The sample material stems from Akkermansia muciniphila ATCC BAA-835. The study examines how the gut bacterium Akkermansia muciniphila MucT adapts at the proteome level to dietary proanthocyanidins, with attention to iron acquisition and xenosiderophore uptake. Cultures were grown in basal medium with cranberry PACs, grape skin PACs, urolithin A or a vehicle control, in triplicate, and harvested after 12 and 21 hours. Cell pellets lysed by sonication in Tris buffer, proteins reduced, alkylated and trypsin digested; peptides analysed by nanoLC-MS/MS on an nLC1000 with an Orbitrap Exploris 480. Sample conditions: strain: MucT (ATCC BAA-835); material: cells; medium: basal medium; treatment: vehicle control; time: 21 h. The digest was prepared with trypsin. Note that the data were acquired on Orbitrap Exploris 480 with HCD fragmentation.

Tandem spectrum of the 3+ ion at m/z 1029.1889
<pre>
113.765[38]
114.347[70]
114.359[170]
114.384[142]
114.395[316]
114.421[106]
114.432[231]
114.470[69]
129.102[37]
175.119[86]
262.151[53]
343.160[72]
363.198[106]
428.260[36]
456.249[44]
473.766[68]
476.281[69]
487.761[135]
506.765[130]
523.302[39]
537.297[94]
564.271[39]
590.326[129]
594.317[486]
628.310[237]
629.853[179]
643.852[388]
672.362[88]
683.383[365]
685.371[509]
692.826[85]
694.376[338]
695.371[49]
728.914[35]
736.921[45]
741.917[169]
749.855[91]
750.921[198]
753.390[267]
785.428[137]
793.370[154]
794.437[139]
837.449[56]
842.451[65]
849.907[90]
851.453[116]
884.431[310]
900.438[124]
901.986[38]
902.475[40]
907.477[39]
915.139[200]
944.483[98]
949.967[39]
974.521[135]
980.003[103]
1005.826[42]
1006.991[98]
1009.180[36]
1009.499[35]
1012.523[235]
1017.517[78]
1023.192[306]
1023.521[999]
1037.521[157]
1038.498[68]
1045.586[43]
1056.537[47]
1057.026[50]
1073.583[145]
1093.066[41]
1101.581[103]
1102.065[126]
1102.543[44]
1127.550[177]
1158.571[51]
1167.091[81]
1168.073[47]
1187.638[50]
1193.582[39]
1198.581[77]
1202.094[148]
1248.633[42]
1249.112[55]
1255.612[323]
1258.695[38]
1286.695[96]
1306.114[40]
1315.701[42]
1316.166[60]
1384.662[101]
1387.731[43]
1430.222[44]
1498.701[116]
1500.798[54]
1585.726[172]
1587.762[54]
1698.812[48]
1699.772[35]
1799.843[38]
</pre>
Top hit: AGVDLARPGHVNVTLSNEGADKMYNLTSR
Probability correct: 0.99
Mods: none
Monoisotopic mass: 3084.5411 Da
Precursor error: +1.2 ppm
Share of listed intensity explained: 77%
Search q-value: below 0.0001
Precursor neutral mass: 3084.545 Da
Stretches of unproven order: A1-D4, A6-R7, P8-G9
Labelled peaks:
* 175.119 = y1+
* 262.151 = y2+
* 343.160 = b4+
* 363.198 = y3+
* 456.249 = b5+
* 476.281 = y4+
* 487.761 = b10++
* 506.765 = y8++
* 537.297 = b11++
* 564.271 = y9++
* 590.326 = y5+
* 594.317 = b12++
* 628.310 = y11++
* 643.852 = b13++
* 683.383 = b7+
* 685.371 = b14-H2O++
* 692.826 = y12++
* 694.376 = b14++
* 741.917 = b15-H2O++
* 749.855 = y13++
* 750.921 = b15++
* 753.390 = y6+
* 785.428 = b16-H2O++
* 793.370 = y14++
* 794.437 = b16++
* 837.449 = b9+
* 842.451 = b17-H2O++
* 849.907 = y15++
* 851.453 = b17++
* 884.431 = y7+
* 900.438 = y16++
* 907.477 = b18-NH3++
* 944.483 = b19++
* 949.967 = y17++
* 974.521 = b10+
* 980.003 = b20++
* 1006.991 = y18++
* 1012.523 = y8+
* 1023.192 = precursor-H2O+++
* 1023.521 = precursor-NH3+++
* 1037.521 = b21++
* 1045.586 = a11+
* 1056.537 = y19++
* 1073.583 = b11+
* 1093.066 = b22-NH3++
* 1101.581 = b22++
* 1127.550 = y9+
* 1158.571 = b23-NH3++
* 1167.091 = b23++
* 1187.638 = b12+
* 1193.582 = y22-NH3++
* 1198.581 = y10+
* 1202.094 = y22++
* 1248.633 = b24++
* 1255.612 = y11+
* 1258.695 = a13+
* 1286.695 = b13+
* 1384.662 = y12+
* 1387.731 = b14+
* 1498.701 = y13+
* 1585.726 = y14+
* 1698.812 = y15+
* 1799.843 = y16+